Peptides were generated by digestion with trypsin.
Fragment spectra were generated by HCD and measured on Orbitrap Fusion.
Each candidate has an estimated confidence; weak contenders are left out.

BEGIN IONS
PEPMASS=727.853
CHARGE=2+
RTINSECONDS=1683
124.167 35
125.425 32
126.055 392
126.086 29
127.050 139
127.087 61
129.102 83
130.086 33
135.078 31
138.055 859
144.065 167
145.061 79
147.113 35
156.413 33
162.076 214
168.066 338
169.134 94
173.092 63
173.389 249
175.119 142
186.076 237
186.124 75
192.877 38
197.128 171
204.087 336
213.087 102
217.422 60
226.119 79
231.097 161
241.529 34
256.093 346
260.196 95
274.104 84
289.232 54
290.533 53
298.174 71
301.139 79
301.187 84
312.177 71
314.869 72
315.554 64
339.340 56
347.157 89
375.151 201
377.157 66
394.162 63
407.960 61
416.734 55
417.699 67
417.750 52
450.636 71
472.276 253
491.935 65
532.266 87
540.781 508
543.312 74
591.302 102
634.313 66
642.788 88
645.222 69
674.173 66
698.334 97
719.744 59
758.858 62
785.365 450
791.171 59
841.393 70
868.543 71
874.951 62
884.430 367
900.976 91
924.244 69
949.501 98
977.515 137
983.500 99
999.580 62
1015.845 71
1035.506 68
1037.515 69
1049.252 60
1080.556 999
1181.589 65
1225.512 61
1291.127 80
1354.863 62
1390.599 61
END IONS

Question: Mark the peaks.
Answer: b1 (145.06), y1 (175.12), b2-H2O (256.09), b2 (274.10), TPV internal (298.17), y2 (312.18), a3 (347.16), b3 (375.15), y10-NH3++ (532.27), y10++ (540.78), y11++ (591.30), y6 (698.33), y7 (785.37), y8 (884.43), y9 (983.50), y10 (1080.56)

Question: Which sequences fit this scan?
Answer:
* [+43.0058]-TETPVVSNNSAHR (strong)

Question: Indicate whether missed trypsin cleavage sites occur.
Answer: Count: 0.

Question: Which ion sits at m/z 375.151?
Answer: The signal at m/z 375.151 is annotated b3: the first 3 residues (TET), charge 1+.

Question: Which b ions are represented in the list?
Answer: b1, b2 and b3.

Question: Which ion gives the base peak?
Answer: The peak at m/z 1080.556 comes from y10, that is, the last 10 residues (PVVSNNSAHR), charge 1+.